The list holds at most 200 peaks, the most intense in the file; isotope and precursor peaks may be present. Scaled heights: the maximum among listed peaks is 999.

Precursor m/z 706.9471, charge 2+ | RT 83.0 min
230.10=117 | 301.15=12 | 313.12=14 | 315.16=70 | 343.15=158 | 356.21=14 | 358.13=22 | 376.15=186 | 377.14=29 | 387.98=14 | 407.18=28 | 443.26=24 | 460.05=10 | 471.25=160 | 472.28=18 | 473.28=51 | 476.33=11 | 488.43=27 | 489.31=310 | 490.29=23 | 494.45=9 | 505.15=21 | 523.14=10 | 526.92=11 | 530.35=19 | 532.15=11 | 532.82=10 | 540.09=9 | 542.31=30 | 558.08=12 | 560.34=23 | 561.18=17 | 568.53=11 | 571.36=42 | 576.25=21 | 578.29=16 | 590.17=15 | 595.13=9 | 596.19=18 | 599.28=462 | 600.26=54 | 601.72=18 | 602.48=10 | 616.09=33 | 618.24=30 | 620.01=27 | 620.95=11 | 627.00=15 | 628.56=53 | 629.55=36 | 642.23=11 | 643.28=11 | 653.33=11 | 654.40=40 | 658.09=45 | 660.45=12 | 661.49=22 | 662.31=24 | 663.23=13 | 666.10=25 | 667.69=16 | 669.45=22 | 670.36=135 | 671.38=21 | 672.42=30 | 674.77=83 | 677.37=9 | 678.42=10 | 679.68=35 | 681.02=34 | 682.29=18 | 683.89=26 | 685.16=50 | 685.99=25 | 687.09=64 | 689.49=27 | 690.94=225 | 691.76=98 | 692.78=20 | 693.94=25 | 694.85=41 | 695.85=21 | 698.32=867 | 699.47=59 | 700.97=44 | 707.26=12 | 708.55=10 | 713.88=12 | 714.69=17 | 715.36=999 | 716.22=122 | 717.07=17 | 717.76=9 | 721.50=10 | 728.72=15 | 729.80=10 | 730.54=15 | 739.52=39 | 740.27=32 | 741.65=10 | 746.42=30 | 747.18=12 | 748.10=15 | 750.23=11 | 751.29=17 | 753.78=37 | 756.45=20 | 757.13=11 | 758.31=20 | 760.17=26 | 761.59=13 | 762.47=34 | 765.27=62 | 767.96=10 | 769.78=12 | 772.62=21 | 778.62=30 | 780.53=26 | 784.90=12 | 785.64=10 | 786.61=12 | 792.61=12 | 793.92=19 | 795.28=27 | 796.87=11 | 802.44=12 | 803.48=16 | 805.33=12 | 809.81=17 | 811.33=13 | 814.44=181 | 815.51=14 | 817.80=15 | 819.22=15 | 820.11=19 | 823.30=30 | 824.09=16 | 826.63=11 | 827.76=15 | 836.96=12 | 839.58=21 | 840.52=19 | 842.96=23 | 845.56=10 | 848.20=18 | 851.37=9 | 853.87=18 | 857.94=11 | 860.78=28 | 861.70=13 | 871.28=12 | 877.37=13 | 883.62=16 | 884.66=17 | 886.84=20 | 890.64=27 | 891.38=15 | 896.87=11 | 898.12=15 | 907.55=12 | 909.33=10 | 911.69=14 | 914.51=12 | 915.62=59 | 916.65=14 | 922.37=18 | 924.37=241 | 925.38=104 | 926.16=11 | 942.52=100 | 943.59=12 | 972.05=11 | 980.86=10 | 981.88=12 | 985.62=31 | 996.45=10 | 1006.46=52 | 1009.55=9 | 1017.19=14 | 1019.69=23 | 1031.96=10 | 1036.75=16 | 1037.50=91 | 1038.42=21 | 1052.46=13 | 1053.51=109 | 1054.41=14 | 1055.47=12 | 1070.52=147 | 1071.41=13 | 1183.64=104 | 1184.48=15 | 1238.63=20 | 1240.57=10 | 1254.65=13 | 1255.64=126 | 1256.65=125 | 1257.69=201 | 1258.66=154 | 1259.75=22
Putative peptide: [+229.1629]-LQQVPELK[+229.1629], very high, 99%
Mods: a TMT 6/10/11-plex tag on the N-terminus and a TMT 6/10/11-plex tag on K8
Theoretical neutral mass: 1411.8804 Da
Organism: Homo sapiens
Precursor neutral mass: 1411.880 Da
Residues whose order the peaks leave open: none
Annotated peaks:
y_1: 376.15
y_2: 489.31
y_3: 618.24
y_4: 715.36
y_5: 814.44
y_6: 942.52
y_7: 1070.52
b_1: 343.15
b_2: 471.25
b_3: 599.28
b_6: 924.37
b_7: 1037.50
y_7-17: 1053.51
a_1: 315.16
a_2: 443.26
a_3: 571.36
a_4: 670.36
y_1 isotope: 377.14
b_2 isotope: 472.28
y_2 isotope: 490.29
y_4 isotope: 716.22
y_5 isotope: 815.51
b_6 isotope: 925.38
y_6 isotope: 943.59
b_7 isotope: 1038.42
y_7-17 isotope: 1054.41
y_7 isotope: 1071.41

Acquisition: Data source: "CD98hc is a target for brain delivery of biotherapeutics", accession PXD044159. Sample from Homo sapiens. Protein digestion was performed with trypsin. Recorded with CID fragmentation (instrument: Orbitrap Fusion). Fragments were measured at unit resolution, so match them within 0.5 m/z.